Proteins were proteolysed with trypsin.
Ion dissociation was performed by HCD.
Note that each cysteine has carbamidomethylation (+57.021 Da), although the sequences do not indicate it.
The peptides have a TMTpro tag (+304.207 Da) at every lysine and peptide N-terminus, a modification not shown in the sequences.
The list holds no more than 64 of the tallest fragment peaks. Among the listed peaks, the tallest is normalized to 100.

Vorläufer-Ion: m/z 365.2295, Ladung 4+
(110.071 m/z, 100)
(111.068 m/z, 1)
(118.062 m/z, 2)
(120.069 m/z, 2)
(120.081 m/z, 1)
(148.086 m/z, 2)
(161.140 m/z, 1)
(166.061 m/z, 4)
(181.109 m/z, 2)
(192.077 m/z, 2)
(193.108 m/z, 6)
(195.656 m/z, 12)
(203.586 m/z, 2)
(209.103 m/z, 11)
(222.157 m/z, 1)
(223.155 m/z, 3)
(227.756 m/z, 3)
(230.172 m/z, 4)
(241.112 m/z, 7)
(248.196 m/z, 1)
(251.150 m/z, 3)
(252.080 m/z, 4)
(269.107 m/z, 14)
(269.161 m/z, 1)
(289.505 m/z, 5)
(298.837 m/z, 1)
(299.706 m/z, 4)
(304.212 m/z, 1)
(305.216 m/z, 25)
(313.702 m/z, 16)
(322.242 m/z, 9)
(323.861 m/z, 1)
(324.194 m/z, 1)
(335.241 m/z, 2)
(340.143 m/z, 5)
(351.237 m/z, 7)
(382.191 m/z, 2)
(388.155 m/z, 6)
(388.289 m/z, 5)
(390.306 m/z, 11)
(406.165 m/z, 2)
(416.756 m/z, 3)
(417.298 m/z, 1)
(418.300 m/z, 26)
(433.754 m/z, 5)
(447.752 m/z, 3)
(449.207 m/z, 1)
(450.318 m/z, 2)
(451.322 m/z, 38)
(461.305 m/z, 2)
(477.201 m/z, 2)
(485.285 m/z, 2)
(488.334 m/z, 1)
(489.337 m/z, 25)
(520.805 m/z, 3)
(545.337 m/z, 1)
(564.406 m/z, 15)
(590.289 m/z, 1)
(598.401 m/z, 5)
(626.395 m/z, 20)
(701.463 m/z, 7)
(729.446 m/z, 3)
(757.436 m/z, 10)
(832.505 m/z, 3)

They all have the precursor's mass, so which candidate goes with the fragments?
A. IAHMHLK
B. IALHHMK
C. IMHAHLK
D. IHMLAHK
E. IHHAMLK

Answer A: IAHMHLK. Ion types: b and y; matched: 16 for A, 6 for B, 9 for C, 3 for D and 6 for E.

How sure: 99%
Peak identities: y1 = 451.322; y2 = 564.406; y3 = 701.463; y3²⁺ = 351.237; y4 = 832.505; y4²⁺ = 416.756; y5²⁺ = 485.285; y5³⁺ = 323.861; y6²⁺ = 520.805; b1 = 418.300; b2 = 489.337; b3 = 626.395; b3²⁺ = 313.702; b4 = 757.436; b5²⁺ = 447.752; b5³⁺ = 298.837; a1 = 390.306; a3 = 598.401; parent²⁺ = 729.446; int. AH-CO = 181.109; int. AH = 209.103; int. HL-CO = 223.155; int. HM-CO = 241.112; int. HL = 251.150; int. HM = 269.107; int. AHM = 340.143; int. MHL = 382.191; int. HMH = 406.165; int. AHMH = 477.201; imm(H) = 110.071; intact tag = 305.216; y5³⁺ M+1 = 324.194